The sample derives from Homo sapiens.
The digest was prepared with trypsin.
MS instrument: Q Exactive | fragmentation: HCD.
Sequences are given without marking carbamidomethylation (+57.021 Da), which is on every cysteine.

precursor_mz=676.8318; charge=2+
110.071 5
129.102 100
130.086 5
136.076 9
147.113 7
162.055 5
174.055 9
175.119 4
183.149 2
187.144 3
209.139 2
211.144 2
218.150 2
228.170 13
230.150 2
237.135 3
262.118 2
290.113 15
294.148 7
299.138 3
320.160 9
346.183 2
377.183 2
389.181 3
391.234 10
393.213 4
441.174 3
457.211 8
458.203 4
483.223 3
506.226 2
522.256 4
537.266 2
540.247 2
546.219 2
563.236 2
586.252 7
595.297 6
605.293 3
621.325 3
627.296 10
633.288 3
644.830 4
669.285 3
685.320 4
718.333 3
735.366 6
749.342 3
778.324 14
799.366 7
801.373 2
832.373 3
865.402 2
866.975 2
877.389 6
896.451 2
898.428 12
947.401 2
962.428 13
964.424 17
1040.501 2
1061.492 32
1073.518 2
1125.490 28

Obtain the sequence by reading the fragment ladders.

The precursor ion at m/z 676.8318 carries charge 2+, so its neutral mass is 1351.649 Da.

y series, read from the C-terminus, beginning at water plus a proton (19.018):
y1 147.113: +128.095 = K
y2 294.148: +147.035 = M(+15.99)
y3 457.211: +163.063 = Y
y4 586.252: +129.041 = E
y5 685.320: +99.068 = V
y6 799.366: +114.046 = N
y7 962.428: +163.062 = Y
y8 1125.490: +163.062 = Y
Remaining mass between the last y ion and MH+: 227.17 = a mass that would fit K + V

With a proton (1.007) as the starting point, the b ladder from the N-terminus reads:
b2 228.170: +227.163 = a mass that would fit K + V
b3 391.234: +163.064 = Y
b ion 896.451: +505.217 = a gap, not read here
From the last b ion up to MH+ less water: 438.19 = a gap, not read here

These singly charged ions give only part of the sequence: (227.163 Da)YYNVEYM[Oxidation]K.

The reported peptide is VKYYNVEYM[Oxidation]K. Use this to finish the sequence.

- VK: calculated 227.163, observed 227.163
Whole peptide: calculated 1351.648 Da, measured 1351.649.

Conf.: firm, 99%
Fragment ions: 147.113: y1 +K | 294.148: y2 +M[Oxidation] | 457.211: y3 +Y | 586.252: y4 +E | 685.320: y5 +V | 799.366: y6 +N | 962.428: y7 +Y | 1125.490: y8 +Y | 627.296: y9(2+) +K | 228.170: b2 +VK | 391.234: b3 +Y | 896.451: b7 | 129.102: y1-H2O | 130.086: y1-NH3 | 230.150: y2-CH4SO | 393.213: y3-CH4SO | 522.256: y4-CH4SO | 621.325: y5-CH4SO | 735.366: y6-CH4SO | 898.428: y7-CH4SO | 1061.492: y8-CH4SO | 595.297: y9-CH4SO(2+) | 211.144: b2-NH3 | 537.266: b4-NH3 | 644.830: p-CH4SO(2+) | 377.183: int. YNV | 441.174: int. YYN | 506.226: int. YNVE | 540.247: int. YYNV | 136.076: Imm-Y